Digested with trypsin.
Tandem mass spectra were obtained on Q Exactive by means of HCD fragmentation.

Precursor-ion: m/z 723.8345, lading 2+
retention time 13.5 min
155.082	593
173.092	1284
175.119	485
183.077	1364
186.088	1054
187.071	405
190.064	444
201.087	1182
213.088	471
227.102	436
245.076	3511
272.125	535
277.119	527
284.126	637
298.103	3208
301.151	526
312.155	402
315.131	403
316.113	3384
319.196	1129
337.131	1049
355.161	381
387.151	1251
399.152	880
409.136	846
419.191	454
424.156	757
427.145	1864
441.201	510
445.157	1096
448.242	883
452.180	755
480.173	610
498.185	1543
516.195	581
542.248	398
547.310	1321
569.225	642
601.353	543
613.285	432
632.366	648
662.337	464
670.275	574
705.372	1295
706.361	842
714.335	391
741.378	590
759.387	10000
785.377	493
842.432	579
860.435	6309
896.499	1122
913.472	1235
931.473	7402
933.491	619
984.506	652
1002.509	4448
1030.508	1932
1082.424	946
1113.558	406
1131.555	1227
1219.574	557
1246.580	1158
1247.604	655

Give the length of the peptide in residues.
The peptide is 14 residues long.

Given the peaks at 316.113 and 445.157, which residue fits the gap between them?
Observed 129.044, residue mass 129.043, matched to glutamate (E).

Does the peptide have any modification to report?
No, none to report.

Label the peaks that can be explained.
{"y3 +TAK": 319.196, "y4 +E": 448.242, "y5 +V": 547.310, "y6 +D": 662.337, "y7 +P": 759.387, "y8 +T": 860.435, "y9 +A": 931.473, "y10 +A": 1002.509, "y11 +E": 1131.555, "y12 +D": 1246.580, "b2 +EA": 201.087, "b3 +D": 316.113, "b4 +E": 445.157, "b5 +A": 516.195, "y7-H2O": 741.378, "y8-H2O": 842.432, "y9-H2O": 913.472, "y10-H2O": 984.506, "b2-H2O": 183.077, "b3-H2O": 298.103, "b4-H2O": 427.145, "b5-H2O": 498.185, "b6-H2O": 569.225, "b7-H2O": 670.275, "a2": 173.092, "AD internal": 187.071, "PD internal": 213.088, "DE internal": 245.076, "EAA internal": 272.125, "PDV internal": 312.155, "ADEA internal": 387.151, "PDVE internal": 441.201, "PDVET internal": 542.248, "PDVETA internal": 613.285}

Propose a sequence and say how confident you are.
- EADEAATPDVETAK: confident, 99%

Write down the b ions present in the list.
b2, b3, b4 and b5.